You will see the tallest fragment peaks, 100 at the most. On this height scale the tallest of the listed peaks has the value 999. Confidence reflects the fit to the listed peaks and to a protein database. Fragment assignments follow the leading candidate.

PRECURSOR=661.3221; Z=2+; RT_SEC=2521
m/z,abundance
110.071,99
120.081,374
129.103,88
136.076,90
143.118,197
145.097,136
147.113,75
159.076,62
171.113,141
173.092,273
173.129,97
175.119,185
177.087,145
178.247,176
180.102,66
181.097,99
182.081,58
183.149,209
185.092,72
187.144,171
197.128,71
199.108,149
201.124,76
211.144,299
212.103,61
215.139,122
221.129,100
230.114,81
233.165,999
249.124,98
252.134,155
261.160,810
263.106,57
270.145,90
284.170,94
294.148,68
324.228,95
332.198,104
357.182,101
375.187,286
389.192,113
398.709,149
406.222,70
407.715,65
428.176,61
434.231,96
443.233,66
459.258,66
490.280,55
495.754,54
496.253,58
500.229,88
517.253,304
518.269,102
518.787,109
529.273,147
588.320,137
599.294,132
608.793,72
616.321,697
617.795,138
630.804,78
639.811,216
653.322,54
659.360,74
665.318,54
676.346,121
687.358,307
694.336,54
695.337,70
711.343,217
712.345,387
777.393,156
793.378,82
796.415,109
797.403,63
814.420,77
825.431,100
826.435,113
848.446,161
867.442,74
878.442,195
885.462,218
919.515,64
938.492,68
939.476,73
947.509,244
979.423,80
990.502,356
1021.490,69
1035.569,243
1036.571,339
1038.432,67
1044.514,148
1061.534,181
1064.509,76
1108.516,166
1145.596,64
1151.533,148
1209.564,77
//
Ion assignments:
y1+ +R: 175.119
y4+ +MLA: 490.280
y6+ +GE: 676.346
y7+ +T: 777.393
y8+ +T: 878.442
y10+ +GE: 1064.509
y11+ +S: 1151.533
b2+ +GI: 171.113
a2+: 143.118
Putative IDs: {"GISGETTGEMLAR": "probable, 90%"}
Monoisotopic mass: 1320.6344 Da; Error: -3.6 ppm; Matched intensity: 9%; Bonds covered: 7 of 12; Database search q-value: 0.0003; Observed mass: 1320.630 Da; Residues whose order the peaks leave open: G1-I2, G4-E5, G8-E9, M10-A12
Probable second peptide in the scan: ITSDLQEEIM[Oxidation]K [z=2] - y1+ 147.113, b2+ 215.139, y2+ 294.148, y5+ 665.318, y6+ 793.378, y8+ 1021.490, y9+ 1108.516, y10+ 1209.564

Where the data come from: The sample analysed here came from Moorella thermoacetica ATCC 39073. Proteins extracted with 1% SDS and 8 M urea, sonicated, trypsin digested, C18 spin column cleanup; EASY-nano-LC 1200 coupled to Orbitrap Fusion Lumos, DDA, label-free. Sample details: strain: ATCC 39073. The digest was prepared with trypsin. Mass spectrometer Orbitrap Fusion Lumos, fragmentation HCD.